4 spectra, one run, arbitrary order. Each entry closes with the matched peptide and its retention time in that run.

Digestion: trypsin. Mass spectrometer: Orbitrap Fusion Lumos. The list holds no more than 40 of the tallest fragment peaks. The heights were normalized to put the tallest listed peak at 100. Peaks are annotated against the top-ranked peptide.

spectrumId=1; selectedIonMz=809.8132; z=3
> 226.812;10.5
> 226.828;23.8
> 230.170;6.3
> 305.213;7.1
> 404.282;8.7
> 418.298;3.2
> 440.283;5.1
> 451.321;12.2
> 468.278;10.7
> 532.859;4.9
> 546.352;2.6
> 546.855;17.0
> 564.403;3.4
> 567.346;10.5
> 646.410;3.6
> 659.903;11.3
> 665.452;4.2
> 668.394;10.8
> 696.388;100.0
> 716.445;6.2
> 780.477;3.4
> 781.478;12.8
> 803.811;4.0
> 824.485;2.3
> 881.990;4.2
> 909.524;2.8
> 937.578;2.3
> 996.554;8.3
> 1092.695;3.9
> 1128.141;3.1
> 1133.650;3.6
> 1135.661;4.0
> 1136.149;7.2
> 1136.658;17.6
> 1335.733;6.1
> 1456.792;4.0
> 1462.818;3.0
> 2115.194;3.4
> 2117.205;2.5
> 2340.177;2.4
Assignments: intact tag at 305.213, b(1) at 418.298, y(1) at 451.321, b(4)++ at 546.855, y(2) at 564.403, b(6)++ at 659.903, y(3) at 665.452, b(7)++ at 716.445, y(4) at 780.477, precursor-H2O+++ at 803.811, b(9)++ at 824.485, b(10)++ at 881.990, y(5) at 909.524, y(6) at 996.554, b(4) at 1092.695, y(9) at 1335.733
Possible sequences:
  [TMTpro]-LK[TMTpro]NQPELSEDTIK[TMTpro] - 0.99
RT (min): 60.8

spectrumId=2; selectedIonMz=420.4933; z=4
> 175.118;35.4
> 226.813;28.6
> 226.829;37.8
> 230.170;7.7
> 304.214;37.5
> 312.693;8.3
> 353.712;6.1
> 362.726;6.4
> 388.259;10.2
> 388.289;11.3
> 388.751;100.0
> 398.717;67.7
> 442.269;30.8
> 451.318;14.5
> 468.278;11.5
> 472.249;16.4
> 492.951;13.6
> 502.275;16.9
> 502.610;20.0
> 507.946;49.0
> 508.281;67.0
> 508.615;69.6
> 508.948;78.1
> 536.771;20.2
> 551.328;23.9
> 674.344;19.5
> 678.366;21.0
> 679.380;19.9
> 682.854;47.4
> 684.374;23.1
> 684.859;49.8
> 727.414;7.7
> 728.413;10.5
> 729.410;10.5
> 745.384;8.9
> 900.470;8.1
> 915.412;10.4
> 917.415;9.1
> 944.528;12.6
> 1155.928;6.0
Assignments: y(1) at 175.118, y(2)++ at 304.214, b(2)++ at 312.693, b(4)++ at 398.717, y(4)++ at 442.269, b(1) at 468.278, b(5)++ at 472.249, b(6)++ at 536.771
Possible sequences:
  [TMTpro]-YRGDFEK[TMTpro]R - 0.99
RT (min): 39.9

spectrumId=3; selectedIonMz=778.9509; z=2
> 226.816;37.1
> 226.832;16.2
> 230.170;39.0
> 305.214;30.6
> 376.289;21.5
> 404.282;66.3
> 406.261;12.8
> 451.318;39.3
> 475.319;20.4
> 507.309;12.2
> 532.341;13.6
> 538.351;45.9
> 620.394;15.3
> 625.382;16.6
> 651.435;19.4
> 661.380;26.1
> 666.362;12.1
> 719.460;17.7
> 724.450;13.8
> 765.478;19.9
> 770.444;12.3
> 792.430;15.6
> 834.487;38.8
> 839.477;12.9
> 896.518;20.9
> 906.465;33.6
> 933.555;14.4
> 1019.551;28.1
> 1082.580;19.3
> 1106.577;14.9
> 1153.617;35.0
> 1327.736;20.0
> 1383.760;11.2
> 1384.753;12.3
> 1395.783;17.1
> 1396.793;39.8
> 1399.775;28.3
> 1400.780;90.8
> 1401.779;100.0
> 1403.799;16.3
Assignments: intact tag at 305.214, a(1) at 376.289, b(1) at 404.282, y(1) at 451.318, b(2) at 475.319, b(3) at 532.341, y(2) at 538.351, y(3) at 651.435, b(4) at 661.380, y(4) at 765.478, precursor-NH3++ at 770.444, b(5) at 792.430, y(5) at 896.518, b(6) at 906.465, b(7) at 1019.551, y(7) at 1082.580, b(8) at 1106.577, y(8) at 1153.617
Possible sequences:
  [TMTpro]-VAGEMNLSK[TMTpro] - 0.99
Likely interfering peptide: [TMTpro]-TTLVDVSSK[TMTpro], charge 2, m/z 779.47; its peaks: b(2) at 507.309, b(3) at 620.394, y(3) at 625.382, b(4) at 719.460, y(4) at 724.450, b(5) at 834.487, y(5) at 839.477, b(6) at 933.555
RT (min): 58.8

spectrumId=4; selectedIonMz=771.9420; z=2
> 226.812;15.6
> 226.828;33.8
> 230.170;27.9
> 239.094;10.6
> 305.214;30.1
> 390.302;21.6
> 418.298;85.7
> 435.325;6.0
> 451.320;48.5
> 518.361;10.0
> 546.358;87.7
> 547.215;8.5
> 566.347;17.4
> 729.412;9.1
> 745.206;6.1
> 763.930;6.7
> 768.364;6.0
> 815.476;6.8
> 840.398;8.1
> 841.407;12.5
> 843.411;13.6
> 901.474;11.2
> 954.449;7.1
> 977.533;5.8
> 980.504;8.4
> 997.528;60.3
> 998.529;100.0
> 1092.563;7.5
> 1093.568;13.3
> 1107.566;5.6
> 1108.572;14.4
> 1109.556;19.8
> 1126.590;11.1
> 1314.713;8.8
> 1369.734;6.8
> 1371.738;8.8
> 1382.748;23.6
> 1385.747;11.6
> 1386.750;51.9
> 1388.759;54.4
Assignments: intact tag at 305.214, a(1) at 390.302, b(1) at 418.298, y(1) at 451.320, a(2) at 518.361, b(2) at 546.358, int. PGNYD at 547.215, y(2) at 566.347, y(3) at 729.412, b(6) at 977.533, y(6)-NH3 at 980.504, y(6) at 997.528, b(7) at 1092.563, y(7)-H2O at 1107.566
Possible sequences:
  [TMTpro]-LQPGNYDK[TMTpro] - 0.99
RT (min): 51.6